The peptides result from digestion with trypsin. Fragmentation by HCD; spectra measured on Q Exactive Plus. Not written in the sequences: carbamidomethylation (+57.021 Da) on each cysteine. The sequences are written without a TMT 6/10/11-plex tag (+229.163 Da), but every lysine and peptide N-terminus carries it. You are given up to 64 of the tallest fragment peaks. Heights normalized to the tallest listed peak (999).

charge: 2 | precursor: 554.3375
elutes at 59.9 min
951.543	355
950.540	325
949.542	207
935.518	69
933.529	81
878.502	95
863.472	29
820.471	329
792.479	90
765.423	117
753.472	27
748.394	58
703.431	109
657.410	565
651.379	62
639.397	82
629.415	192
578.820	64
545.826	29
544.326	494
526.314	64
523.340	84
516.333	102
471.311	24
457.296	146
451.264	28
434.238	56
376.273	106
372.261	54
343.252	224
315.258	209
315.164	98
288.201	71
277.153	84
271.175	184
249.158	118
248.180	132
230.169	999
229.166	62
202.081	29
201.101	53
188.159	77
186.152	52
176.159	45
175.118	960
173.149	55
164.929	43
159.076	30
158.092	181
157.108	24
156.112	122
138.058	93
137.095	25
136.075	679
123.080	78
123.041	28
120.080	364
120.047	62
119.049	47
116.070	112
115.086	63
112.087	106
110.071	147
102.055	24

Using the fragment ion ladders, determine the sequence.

The precursor at m/z 554.3375, charge 2+, has a neutral mass of 1106.660 Da.

In the y series, reading runs from the C-terminus and begins at water plus a proton (19.018):
y1 175.118: +156.100 = R
y2 288.201: +113.083 = L/I
y3 451.264: +163.063 = Y
y5 651.379: +200.115 = a gap that could be L/I + S, or T + V
y6 765.423: +114.044 = N
Delta (MH+ - last y): 342.24 = L/I with the terminal +229.16

From the N-terminus, the b series, with one proton (1.007) as its origin:
b1 343.252: +342.245 = L/I with the terminal +229.16
b2 457.296: +114.044 = N
b3 544.326: +87.030 = S
b4 657.410: +113.084 = L/I
b5 820.471: +163.061 = Y
Step from the last b ion to MH+ less water: 269.19 = a gap that could be L/I + R

Matched to LNSLYLR, 1106.665 Da calc. These steps cannot tell L from I.

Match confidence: 99%
Fragment ions: y1 = 175.118; y2 = 288.201; y3 = 451.264; y5 = 651.379; y6 = 765.423; b1 = 343.252; b2 = 457.296; b3 = 544.326; b4 = 657.410; b5 = 820.471; y1-H2O = 157.108; y1-NH3 = 158.092; y2-NH3 = 271.175; y3-NH3 = 434.238; y6-NH3 = 748.394; b3-H2O = 526.314; b4-H2O = 639.397; a1 = 315.258; a3 = 516.333; a4 = 629.415; a5 = 792.479; precursor-NH3^2 = 545.826; internal-NS = 202.081; internal-LY-CO = 249.158; internal-LY = 277.153; internal-NSL = 315.164; R-NH3 immonium = 112.087; Y immonium = 136.075; intact tag = 230.169